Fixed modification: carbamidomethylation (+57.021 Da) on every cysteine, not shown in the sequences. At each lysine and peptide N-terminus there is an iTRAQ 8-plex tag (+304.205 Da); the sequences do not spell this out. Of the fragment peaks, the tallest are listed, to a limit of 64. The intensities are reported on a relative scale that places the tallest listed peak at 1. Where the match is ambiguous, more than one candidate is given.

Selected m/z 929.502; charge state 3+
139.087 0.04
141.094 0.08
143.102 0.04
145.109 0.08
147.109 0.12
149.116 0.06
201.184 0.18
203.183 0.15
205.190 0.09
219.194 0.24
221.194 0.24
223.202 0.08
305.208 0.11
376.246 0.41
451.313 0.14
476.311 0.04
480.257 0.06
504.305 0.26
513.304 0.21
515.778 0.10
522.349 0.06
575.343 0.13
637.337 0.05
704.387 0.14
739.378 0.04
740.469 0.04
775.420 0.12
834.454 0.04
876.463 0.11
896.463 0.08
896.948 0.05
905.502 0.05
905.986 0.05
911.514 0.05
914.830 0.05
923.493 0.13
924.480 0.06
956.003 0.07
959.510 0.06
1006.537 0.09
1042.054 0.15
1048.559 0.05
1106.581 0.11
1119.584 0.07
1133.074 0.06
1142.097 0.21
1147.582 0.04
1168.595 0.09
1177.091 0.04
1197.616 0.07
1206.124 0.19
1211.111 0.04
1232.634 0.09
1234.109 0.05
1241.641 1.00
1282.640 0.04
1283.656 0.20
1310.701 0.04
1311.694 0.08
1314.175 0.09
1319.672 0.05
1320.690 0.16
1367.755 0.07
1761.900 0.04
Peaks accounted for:
451.313: y1
522.349: y2
740.469: y4
513.304: y6²⁺
1367.755: y10
834.454: y13²⁺
905.502: y15²⁺
956.003: y16²⁺
1006.537: y17²⁺
1042.054: y18²⁺
1106.581: y19²⁺
1142.097: y20²⁺
1206.124: y21²⁺
376.246: b1
504.305: b2
575.343: b3
704.387: b4
775.420: b5
876.463: b6
1048.559: b8
1119.584: b9
1761.900: b16
959.510: b17²⁺
1133.074: b20²⁺
1168.595: b21²⁺
1197.616: y21-NH3²⁺
476.311: a2
923.493: precursor-H2O³⁺
Likeliest peptide: AQAEATTAATAQGVADREAFAK
Reliability: 0.99
Alternatives: none found
Modified residues: only the fixed ones | Formula: C105[13C]14H196N34[15N]2O40 | Theoretical neutral mass: 2785.4820 Da | Explained intensity: 44% | From protein: 60S ribosomal protein L7 (PTTT1_LOCUS23247, A0A8J9T5X0) | Location: 20-41 | Organism: Phaeodactylum tricornutum | Precursor neutral mass: 2785.484 Da | Order not fixed by the main ion series: T10-Q12, G13-D16, A19-F20

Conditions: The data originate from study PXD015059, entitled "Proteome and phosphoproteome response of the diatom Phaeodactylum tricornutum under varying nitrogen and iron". Source organism: Phaeodactylum tricornutum. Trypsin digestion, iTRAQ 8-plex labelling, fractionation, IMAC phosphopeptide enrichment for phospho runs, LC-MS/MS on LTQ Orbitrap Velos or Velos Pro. Conditions of this sample: material: cells. Digested with trypsin. Data acquired on LTQ Orbitrap Velos.